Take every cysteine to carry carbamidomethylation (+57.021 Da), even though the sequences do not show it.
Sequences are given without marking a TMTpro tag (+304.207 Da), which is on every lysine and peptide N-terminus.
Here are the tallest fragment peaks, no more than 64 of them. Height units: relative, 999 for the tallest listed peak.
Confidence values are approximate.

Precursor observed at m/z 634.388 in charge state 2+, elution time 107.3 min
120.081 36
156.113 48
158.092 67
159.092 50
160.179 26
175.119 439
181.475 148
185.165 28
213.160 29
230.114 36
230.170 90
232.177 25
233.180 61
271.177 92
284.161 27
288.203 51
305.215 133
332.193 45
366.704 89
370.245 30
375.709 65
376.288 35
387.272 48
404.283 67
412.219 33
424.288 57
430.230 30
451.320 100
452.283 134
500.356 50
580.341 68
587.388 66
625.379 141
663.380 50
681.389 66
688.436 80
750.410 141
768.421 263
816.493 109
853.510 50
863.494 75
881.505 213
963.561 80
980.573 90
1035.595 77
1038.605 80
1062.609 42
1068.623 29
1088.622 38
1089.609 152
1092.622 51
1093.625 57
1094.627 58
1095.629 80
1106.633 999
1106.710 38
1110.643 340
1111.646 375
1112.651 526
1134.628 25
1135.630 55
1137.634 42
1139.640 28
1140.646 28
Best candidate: FQTSLVLR (99%)
Modified residues: only the fixed ones | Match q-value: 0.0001 | Precursor neutral mass: 1266.761 Da
Identified fragments:
ion	m/z
F immonium	120.08
y1-NH3	158.09
y1	175.12
y2-NH3	271.18
y2	288.20
tag ion	305.22
y3-NH3	370.25
y3	387.27
a1	424.29
int. QTSL	430.23
b1	452.28
y4	500.36
b2	580.34
y5	587.39
parent-H2O^2+	625.38
b3-H2O	663.38
b3	681.39
y6	688.44
b4-H2O	750.41
b4	768.42
y7	816.49
a5	853.51
b5-H2O	863.49
b5	881.51
b6	980.57

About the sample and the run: Species in the dataset: Homo sapiens and Mus musculus. The sample: run type: fraction series; material: hippocampus; tmt channels: wild type and Crbn knockout mice (4 each); fraction: 7. Digestion protease: trypsin. The peptide ions were fragmented by HCD; the mass spectrometer was Orbitrap Eclipse.